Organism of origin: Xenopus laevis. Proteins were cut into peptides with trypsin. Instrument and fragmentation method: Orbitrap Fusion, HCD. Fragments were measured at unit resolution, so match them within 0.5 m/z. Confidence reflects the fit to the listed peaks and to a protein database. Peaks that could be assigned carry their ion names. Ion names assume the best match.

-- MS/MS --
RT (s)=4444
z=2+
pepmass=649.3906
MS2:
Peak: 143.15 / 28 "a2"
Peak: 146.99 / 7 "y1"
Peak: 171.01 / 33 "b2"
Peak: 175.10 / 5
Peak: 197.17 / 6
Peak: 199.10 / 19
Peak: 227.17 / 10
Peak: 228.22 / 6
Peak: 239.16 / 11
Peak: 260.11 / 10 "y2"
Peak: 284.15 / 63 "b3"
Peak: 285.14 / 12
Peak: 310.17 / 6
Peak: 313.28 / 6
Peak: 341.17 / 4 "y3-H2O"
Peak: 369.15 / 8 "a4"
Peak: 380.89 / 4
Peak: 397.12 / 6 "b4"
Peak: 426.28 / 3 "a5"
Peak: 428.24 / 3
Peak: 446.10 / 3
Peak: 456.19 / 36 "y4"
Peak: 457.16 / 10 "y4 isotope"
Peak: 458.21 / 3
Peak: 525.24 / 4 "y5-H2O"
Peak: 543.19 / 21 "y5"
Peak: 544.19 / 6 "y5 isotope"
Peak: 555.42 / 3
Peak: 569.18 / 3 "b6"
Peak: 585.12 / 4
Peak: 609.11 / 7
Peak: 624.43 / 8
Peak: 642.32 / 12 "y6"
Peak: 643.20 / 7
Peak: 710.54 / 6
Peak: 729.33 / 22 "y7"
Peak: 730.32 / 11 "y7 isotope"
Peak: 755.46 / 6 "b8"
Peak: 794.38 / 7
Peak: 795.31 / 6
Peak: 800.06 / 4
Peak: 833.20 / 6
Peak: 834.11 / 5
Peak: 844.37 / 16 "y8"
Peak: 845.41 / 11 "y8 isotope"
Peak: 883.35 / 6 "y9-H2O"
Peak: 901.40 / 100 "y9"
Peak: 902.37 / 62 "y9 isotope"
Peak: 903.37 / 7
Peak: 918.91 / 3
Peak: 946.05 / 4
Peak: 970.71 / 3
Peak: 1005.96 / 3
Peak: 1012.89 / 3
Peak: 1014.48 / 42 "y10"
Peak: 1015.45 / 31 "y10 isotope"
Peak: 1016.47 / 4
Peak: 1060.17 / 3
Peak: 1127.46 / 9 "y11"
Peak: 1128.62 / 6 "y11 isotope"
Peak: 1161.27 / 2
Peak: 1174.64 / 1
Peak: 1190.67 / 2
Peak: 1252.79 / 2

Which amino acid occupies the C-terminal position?
Lysine (K).

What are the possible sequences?
GIILGDSVSPVIK 99%

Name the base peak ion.
m/z 901.40, ion y9, the last 9 residues (GDSVSPVIK), charge 1+.